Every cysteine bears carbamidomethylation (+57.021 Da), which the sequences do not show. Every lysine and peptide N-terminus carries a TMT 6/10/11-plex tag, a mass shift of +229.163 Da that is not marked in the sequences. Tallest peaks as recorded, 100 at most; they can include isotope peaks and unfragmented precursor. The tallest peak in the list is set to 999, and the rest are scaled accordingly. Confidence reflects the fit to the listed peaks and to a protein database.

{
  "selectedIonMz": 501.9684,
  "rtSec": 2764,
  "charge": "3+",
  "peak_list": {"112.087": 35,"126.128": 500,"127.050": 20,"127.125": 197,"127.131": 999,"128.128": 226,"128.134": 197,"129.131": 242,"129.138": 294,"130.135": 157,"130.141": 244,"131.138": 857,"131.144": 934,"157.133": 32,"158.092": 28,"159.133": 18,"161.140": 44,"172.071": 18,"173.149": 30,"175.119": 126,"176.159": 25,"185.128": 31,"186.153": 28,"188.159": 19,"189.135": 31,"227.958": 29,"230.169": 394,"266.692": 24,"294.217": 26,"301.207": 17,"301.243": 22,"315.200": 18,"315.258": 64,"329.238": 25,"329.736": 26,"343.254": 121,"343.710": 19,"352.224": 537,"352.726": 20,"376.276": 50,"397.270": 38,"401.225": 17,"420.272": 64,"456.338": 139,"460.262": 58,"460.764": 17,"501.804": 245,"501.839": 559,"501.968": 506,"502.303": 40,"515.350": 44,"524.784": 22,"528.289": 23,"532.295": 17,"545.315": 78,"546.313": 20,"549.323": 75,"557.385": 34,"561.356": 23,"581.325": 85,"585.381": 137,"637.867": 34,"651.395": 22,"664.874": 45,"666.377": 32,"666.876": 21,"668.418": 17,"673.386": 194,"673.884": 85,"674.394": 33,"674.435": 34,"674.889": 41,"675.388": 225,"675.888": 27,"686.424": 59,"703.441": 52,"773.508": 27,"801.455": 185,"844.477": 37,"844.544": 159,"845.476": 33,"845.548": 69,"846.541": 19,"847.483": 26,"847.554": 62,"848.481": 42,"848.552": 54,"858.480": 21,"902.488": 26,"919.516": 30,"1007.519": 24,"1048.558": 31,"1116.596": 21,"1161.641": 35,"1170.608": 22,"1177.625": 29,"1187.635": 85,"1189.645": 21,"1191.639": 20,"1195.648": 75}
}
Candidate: LLETDGNKR, 99%
Mods: only the fixed ones
Elemental formula: C59[13C]8H116N16[15N]2O20
Theoretical neutral mass: 1502.8822 Da
Bonds covered: 8 of 8
Protein: Aminopeptidase (Dmel\CG31198, Q8IN25)
Protein positions: 60-68
Taxon: Drosophila melanogaster
Measured neutral mass: 1502.883 Da
Cleavage: one end was not made by the enzyme
Order taken from the database: none
Peaks accounted for: y1 175.119; y2++ 266.692; y4 703.441; y4++ 352.224; y6 919.516; y6++ 460.262; y7 1048.558; y7++ 524.784; y8 1161.641; y8++ 581.325; b1 343.254; b2 456.338; b3 585.381; b4 686.424; b5 801.455; b6 858.480; y1-NH3 158.092; y2-NH3 515.350; y3-NH3++ 315.200; y4-NH3++ 343.710; y5-NH3++ 401.225; y6-NH3 902.488; b4-H2O 668.418; a1 315.258; a3 557.385; p+++ 501.968; internal GN 172.071; Imm-R-NH3 112.087; cleaved tag 230.169; reporter ion 126.128; reporter ion 127.125; reporter ion 127.131; reporter ion 128.128; reporter ion 128.134; reporter ion 129.131; reporter ion 129.138; reporter ion 130.135; reporter ion 130.141; reporter ion 131.138; reporter ion 131.144; y4++ 13C 352.726; y6++ 13C 460.764; p+++ 13C 502.303

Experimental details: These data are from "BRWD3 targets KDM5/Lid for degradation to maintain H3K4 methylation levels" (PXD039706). Source species: Drosophila melanogaster. The sample: material: embryos; time: 18-24 h after egg laying; extract: anti-HA immunoprecipitation; mixed conditions: BRWD3-HA IP and Oregon-R control IP, 3 replicates each. Proteins were digested with trypsin. Fragmentation by HCD; spectra measured on Orbitrap Fusion.